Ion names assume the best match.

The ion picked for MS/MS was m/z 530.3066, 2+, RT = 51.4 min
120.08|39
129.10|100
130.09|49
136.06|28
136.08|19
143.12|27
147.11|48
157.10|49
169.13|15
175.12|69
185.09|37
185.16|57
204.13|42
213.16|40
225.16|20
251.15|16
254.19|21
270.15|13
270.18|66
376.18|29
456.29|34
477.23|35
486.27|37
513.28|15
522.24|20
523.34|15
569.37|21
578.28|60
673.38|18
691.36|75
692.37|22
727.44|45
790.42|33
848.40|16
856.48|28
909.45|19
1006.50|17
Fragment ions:
y1	147.11
y2	204.13
y4	376.18
y5	477.23
y6	578.28
y7	691.36
y8	790.42
b2	157.10
b3	270.18
b9	856.48
y1-NH3	130.09
a2	129.10
internal VI-CO	185.16
internal VI	213.16
Leading candidate: GVIVITTGN(deam)GK
Probability: 98%
Could also be: none
Modified residues: deamidation on N9; Formula: C46H82N12O16; Error: +1.4 ppm; Intensity explained: 55%; Cleavages seen: 8 of 10; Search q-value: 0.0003; Protein: Corrinoid adenosyltransferase (btuR, Q1LJL7); Location: 40-50

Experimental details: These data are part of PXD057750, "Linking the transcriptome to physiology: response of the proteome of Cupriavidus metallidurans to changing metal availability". This one is from Cupriavidus metallidurans CH34. Recorded for this sample: medium: Tris-buffered mineral salt medium with sodium gluconate. Cleaved with trypsin. Data were collected with HCD fragmentation on Orbitrap Exploris 480.